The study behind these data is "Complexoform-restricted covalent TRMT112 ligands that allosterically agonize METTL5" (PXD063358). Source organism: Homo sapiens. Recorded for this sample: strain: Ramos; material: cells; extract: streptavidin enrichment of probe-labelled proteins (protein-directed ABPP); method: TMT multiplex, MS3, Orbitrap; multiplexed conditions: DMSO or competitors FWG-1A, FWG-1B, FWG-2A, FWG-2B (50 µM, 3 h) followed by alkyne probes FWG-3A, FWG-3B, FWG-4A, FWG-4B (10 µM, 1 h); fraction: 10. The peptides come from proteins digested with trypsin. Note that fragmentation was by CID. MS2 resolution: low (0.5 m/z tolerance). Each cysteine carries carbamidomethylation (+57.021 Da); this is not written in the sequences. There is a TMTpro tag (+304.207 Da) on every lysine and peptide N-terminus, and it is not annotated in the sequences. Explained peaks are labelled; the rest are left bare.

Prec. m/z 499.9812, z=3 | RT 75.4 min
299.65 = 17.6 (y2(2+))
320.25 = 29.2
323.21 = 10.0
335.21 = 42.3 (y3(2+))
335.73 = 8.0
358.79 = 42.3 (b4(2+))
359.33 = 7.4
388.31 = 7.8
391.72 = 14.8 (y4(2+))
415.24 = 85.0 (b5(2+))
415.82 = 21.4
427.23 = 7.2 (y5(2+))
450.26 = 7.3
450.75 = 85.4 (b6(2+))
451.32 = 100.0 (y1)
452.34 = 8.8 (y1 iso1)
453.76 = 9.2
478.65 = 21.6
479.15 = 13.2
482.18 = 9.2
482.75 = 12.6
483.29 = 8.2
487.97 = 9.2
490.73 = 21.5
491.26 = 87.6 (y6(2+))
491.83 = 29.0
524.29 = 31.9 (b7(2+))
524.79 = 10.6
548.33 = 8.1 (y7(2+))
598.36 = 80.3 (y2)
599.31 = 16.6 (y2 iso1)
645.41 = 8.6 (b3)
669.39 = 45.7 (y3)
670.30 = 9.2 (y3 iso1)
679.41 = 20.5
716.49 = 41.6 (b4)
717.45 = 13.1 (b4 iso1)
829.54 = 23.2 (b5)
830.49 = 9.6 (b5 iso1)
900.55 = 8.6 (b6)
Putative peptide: VIQALAM(ox)K
Match confidence: 0.99
Mods: oxidation on M7 | Precursor error: -1.9 ppm | Bonds covered: 7 of 7 | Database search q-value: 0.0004 | Source protein: Leucine-rich PPR motif-containing protein, mitochondrial (LRPPRC, P42704) | Location: 1145-1152 | Species: Homo sapiens